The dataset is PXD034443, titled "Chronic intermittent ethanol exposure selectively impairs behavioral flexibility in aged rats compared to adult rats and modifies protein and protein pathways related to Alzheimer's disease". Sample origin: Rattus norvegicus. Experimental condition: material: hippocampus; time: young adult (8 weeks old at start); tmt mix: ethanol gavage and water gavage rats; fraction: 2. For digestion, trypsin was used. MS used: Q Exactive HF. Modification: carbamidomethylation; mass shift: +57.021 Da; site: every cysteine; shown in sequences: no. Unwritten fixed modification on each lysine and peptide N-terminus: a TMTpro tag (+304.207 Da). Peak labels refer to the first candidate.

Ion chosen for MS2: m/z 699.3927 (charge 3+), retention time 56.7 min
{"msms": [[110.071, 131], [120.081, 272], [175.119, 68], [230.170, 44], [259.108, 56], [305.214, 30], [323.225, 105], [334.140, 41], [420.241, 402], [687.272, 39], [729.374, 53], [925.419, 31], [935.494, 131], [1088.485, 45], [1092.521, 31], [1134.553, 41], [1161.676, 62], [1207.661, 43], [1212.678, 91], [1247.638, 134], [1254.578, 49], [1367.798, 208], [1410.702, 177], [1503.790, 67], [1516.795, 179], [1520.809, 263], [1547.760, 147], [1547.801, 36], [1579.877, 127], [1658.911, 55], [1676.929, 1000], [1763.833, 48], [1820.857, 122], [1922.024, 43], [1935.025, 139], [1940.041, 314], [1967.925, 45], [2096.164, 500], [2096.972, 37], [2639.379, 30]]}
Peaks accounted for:
y1	175.119
y8	935.494
y9	1367.798
y11	1579.877
y12	1676.929
b1	420.241
b4	729.374
b5	1161.676
y12-H2O	1658.911
prec	2096.164
imm F	120.081
tag ion	305.214
Peptide: DPPDKPTVSQFTR (90%)
Elemental formula: C81[13C]14H152N20[15N]4O28
Monoisotopic mass: 2095.1559 Da
Mass error: +0.2 ppm
Matched intensity: 54%
Protein: Arginyl-tRNA--protein transferase 1 (Ate1, A0A0G2JX45)
Protein positions: 300-312
Protein's organism: Rattus norvegicus
Order not shown by the fragments: P3-D4, P6-T12